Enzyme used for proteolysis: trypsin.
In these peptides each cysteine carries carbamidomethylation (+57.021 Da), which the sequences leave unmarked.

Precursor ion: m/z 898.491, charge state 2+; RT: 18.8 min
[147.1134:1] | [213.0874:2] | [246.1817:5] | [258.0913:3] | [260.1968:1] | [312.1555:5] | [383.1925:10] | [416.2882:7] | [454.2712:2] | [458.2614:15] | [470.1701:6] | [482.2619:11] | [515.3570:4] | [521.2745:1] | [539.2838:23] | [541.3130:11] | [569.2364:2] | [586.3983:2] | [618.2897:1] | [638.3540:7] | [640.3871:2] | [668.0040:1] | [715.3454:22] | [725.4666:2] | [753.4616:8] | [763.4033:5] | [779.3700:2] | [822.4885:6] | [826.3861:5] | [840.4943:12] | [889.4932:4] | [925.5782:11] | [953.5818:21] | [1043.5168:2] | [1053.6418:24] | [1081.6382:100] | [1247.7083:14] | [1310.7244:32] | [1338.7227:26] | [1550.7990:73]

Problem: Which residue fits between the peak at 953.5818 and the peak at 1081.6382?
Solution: The spacing comes out at 128.0564. That corresponds to glutamine (Q), residue mass 128.0586.

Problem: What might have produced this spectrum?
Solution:
1) VRLGDVISIQPCPDVK - 0.99

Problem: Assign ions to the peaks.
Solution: 147.11 y1 | 213.09 internal-PD | 246.18 y2 | 258.09 internal-PC | 312.16 internal-PDV | 458.26 y4 | 470.17 internal-PCPD | 541.31 b5 | 569.24 internal-PCPDV | 618.29 y5 | 640.39 b6 | 715.35 y6 | 725.47 a7 | 753.46 b7 | 822.49 b8-H2O | 826.39 y7-NH3 | 840.49 b8 | 889.49 precursor-H2O++ | 925.58 a9 | 953.58 b9 | 1043.52 y9 | 1053.64 a10 | 1081.64 b10 | 1310.72 a12 | 1338.72 b12 | 1550.80 b14

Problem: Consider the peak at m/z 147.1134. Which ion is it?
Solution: Peak at m/z 147.1134, assigned y1: the last residue (K), charge 1+.